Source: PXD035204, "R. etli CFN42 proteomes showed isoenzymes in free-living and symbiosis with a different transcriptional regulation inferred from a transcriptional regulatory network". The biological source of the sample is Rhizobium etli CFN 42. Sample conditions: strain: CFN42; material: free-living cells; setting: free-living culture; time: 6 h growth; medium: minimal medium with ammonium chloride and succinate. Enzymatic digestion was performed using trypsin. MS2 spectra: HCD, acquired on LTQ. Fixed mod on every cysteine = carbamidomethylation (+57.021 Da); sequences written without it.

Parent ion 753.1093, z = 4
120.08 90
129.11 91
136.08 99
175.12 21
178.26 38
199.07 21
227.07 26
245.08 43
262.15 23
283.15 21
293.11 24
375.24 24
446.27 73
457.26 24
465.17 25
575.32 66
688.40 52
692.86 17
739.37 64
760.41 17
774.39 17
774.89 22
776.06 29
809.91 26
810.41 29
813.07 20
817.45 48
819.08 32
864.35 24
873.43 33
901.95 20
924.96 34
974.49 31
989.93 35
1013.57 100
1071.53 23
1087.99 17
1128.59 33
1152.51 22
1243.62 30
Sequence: EDFYEALGHVLEEPHDDPVELEALSR
Conf.: high
Precursor mass error: +1.4 ppm
Bonds covered: 18 of 25
Observed mass: 3008.408 Da
Peak assignments: imm. F 120.08; imm. Y 136.08; y1 175.12; b2-H2O 227.07; b2 245.08; y2 262.15; int(YE) 293.11; y3 375.24; y4 446.27; int(PHDD) 465.17; y5 575.32; y6 688.40; y13++ 739.37; y21+++ 776.06; y7 817.45; y22+++ 819.08; y23+++ 873.43; y16++ 924.96; y17++ 974.49; b17-H2O++ 989.93; y9 1013.57; y19++ 1071.53; b19-H2O++ 1087.99; y10 1128.59; b20-H2O++ 1152.51; y11 1243.62